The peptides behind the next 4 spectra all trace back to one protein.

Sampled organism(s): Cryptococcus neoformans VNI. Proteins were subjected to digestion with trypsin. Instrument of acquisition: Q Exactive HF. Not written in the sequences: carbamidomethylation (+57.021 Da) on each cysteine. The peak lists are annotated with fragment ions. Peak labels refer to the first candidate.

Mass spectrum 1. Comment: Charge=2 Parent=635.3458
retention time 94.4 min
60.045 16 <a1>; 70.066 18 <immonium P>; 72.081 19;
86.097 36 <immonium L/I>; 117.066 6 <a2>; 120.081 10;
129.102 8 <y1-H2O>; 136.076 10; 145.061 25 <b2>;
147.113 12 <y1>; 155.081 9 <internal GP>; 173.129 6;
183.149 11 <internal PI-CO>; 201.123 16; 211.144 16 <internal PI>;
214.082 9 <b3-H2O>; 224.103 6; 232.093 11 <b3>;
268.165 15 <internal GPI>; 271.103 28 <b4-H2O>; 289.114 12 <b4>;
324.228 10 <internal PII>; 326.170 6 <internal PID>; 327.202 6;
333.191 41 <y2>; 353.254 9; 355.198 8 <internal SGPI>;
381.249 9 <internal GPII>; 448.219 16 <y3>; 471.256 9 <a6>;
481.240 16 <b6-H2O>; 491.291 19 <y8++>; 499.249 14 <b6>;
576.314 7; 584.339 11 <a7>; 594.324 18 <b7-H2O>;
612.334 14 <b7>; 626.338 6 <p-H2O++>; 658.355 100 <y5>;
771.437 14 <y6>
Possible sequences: {"SGSGPIIPIDWK": "almost certain"}

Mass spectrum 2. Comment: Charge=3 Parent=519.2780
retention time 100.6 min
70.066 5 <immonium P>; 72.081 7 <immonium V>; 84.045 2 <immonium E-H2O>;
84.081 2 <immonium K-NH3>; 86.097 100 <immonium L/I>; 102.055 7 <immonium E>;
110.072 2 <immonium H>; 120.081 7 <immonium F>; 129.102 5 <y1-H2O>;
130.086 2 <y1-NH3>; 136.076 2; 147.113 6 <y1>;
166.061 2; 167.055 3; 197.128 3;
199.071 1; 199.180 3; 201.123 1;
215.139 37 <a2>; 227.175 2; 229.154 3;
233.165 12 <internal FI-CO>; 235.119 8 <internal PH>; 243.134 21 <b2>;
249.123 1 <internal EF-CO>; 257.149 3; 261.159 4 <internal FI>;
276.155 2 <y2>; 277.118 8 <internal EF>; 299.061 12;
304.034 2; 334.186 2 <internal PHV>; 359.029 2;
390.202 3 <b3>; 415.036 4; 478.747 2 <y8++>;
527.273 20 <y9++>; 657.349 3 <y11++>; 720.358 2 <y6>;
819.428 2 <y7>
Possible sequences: {"LEFIPHVAEMLEK": "almost certain"}

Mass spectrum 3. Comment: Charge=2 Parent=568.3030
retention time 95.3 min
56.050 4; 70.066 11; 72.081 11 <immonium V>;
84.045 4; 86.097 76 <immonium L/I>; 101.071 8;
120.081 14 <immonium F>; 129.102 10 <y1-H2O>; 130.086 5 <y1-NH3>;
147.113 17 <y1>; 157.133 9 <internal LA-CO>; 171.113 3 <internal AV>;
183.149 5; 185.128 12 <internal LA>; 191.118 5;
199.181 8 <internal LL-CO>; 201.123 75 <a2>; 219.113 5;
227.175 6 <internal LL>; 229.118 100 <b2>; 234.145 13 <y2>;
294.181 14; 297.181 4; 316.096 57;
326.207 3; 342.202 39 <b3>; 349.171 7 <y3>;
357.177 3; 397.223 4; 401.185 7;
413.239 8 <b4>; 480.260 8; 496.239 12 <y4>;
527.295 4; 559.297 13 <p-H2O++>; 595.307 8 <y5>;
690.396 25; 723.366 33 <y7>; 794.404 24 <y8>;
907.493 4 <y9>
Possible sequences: {"DLLAGAVFDSK": "almost certain"}

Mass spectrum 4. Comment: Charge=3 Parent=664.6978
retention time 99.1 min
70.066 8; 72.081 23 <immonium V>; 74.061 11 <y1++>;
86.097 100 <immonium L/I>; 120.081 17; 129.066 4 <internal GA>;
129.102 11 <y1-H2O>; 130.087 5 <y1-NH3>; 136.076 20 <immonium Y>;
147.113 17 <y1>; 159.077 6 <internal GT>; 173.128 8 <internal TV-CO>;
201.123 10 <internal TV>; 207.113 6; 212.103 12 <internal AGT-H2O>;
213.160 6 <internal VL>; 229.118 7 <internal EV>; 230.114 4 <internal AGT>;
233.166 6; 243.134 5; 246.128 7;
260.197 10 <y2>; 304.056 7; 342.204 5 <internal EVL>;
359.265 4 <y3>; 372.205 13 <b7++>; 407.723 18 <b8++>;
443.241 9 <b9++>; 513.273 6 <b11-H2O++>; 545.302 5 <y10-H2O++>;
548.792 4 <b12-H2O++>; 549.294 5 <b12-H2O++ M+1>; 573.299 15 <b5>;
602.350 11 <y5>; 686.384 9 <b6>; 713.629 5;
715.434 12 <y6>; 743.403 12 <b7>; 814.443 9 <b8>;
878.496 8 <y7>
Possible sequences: {"RSETVLGAAGTAYLNEVLK": "almost certain"}

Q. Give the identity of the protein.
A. Presequence protease, mitochondrial (CNAG_01339, J9VMX9).

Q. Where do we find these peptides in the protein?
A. SGSGPIIPIDWK (277-288), DLLAGAVFDSK (702-712), LEFIPHVAEMLEK (761-773), RSETVLGAAGTAYLNEVLK (966-984).

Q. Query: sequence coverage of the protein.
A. The covered part amounts to 55 of 1081 residues (5%).